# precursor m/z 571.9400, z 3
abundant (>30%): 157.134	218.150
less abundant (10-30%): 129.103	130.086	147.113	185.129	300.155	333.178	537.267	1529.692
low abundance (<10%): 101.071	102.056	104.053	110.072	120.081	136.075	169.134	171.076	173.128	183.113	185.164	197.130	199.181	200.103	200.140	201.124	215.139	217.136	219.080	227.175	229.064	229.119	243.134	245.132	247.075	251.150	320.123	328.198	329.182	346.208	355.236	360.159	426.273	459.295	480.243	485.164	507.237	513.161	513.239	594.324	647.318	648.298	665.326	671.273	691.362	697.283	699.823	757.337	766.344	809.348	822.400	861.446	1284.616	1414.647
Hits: {"ALDMLEASPVQGFDAK with a sodium ion in place of a proton (+21.982 Da) (unlocalised)": "90%"}
Observed mass: 1712.798 Da
Peak identities: a2 = 157.134 | y2 = 218.150 | b2 = 185.129 | y1 = 147.113 | b3 = 300.155 | y5 = 537.267 | y1-H2O = 129.103 | y3 = 333.178 | y1-NH3 = 130.086 | y14 = 1529.692 | y6-NH3 = 648.298 | internal DM = 247.075 | y6 = 665.326 | internal DM-CO = 219.080 | imm F = 120.081 | y8 = 861.446 | y4 = 480.243 | imm Q = 101.071 | y2-NH3 = 201.124 | internal LD = 229.119 | internal LDM = 360.159 | internal PV-CO = 169.134 | internal ML-CO = 217.136 | internal GFD = 320.123 | imm M = 104.053 | y6-H2O = 647.318 | y2-H2O = 200.140 | b7 = 766.344 | internal ML = 245.132 | internal PV = 197.130

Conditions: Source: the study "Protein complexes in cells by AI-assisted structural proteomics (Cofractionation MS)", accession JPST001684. The sample was obtained from Bacillus subtilis subsp. subtilis str. 168. The sample: strain: 168. The digest was prepared with trypsin. Instrument for these spectra: Q Exactive.